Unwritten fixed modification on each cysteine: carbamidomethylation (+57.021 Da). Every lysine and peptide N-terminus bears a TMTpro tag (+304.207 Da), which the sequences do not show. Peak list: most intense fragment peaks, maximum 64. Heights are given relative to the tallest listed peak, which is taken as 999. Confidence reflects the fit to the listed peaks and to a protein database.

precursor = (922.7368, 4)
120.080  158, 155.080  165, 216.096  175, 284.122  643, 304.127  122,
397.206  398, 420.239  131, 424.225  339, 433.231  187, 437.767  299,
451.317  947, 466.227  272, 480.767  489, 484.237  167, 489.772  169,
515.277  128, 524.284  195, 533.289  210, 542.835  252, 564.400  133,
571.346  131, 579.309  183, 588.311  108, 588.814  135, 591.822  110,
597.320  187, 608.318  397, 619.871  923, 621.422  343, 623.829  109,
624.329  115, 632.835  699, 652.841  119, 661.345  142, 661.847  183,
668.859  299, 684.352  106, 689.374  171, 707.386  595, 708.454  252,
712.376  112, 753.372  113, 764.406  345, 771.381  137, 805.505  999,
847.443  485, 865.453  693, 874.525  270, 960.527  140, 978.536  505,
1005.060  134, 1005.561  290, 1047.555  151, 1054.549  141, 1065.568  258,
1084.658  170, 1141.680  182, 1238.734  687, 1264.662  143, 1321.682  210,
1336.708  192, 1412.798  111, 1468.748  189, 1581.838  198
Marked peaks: 451.317 = y1 +K | 564.400 = y2 +I | 621.422 = y3 +G | 708.454 = y4 +S | 805.505 = y5 +P | 591.822 = y8 2+ +PLS[Phospho] | 1336.708 = y10 +PG | 668.859 = y10 2+ | 712.376 = y11 2+ +S | 420.239 = b1 +D | 608.318 = b3 +TS | 707.386 = b4 +V | 764.406 = b5 +G | 865.453 = b6 +T | 978.536 = b7 +L | 1065.568 = b8 +S | 1264.662 = b10 +QA | 1321.682 = b11 +G | 1468.748 = b12 +F | 1581.838 = b13 +L | 874.525 = y6-H3PO4 | 437.767 = y6-H3PO4 2+ | 1084.658 = y8-H3PO4 | 542.835 = y8-H3PO4 2+ | 1141.680 = y9-H3PO4 | 571.346 = y9-H3PO4 2+ | 1238.734 = y10-H3PO4 | 619.871 = y10-H3PO4 2+ | 1412.798 = y12-H3PO4 | 1005.060 = y18-H3PO4 2+ | 689.374 = b4-H2O | 847.443 = b6-H2O | 960.527 = b7-H2O | 1047.555 = b8-H2O | 155.080 = internal-PG | 216.096 = internal-SQ | 284.122 = internal-PGE | 397.206 = internal-LPGE | 484.237 = internal-PGELS | 597.320 = internal-PGELSL | 120.080 = immonium F | 1005.561 = y18-H3PO4 2+ M+1
Assignment: DTSVGTLSQAGFLPGELSLSSPGPLS[Phospho]PSGIK, probability 99%
Molecular formula: C148[13C]14H266N35[15N]4O55P
Explained intensity: 75%
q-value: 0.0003
Observed mass: 3686.918 Da
Stretches of unproven order: T2-S3, Q9-A10, P14-S20, P22-G23, P24-S26

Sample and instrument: Sample conditions: fraction: 6. Digestion protease: trypsin. Fragmentation = HCD.